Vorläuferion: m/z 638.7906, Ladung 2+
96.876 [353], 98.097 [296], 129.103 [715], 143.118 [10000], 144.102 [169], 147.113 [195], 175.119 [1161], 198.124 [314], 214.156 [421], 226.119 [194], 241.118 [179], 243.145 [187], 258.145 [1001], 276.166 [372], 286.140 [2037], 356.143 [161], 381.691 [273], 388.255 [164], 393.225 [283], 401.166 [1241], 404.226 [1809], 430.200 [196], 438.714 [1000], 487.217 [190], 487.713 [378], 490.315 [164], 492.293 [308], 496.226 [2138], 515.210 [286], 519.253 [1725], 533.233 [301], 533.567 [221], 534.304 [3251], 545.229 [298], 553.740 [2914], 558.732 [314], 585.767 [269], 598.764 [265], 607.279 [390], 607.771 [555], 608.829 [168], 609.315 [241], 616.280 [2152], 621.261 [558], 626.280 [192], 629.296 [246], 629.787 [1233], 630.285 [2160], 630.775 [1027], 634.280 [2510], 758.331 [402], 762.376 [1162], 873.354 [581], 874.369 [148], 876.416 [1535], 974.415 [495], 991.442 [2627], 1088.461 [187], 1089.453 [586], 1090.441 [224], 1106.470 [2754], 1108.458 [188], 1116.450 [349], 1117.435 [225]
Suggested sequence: (cam)-LDDNKDDQTR
Conf.: more likely than not, 75%
Peak annotations: 143.12: a1, 175.12: y1, 243.15: int. NK, 258.15: a2, 276.17: y2, 286.14: b2, 381.69: y6^2, 401.17: b3, 404.23: y3, 430.20: y7-NH3^2, 438.71: y7^2, 487.22: y8-H2O^2, 487.71: y8-NH3^2, 496.23: y8^2, 515.21: b4, 519.25: y4, 545.23: y9-NH3^2, 553.74: y9^2, 626.28: b5-NH3, 629.79: p-H2O^2, 630.29: p-NH3^2, 634.28: y5, 758.33: b6, 762.38: y6, 873.35: b7, 876.42: y7, 974.42: y8-NH3, 991.44: y8, 1088.46: y9-H2O, 1089.45: y9-NH3, 1106.47: y9

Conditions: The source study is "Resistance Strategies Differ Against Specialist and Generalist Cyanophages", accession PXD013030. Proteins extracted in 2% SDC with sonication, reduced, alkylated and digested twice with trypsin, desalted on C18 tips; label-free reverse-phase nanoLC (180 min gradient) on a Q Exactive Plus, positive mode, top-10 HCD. Sample conditions: organism: Synechococcus; treatment: cyanophage infection. The peptides come from proteins digested with trypsin. Fragmentation used: HCD.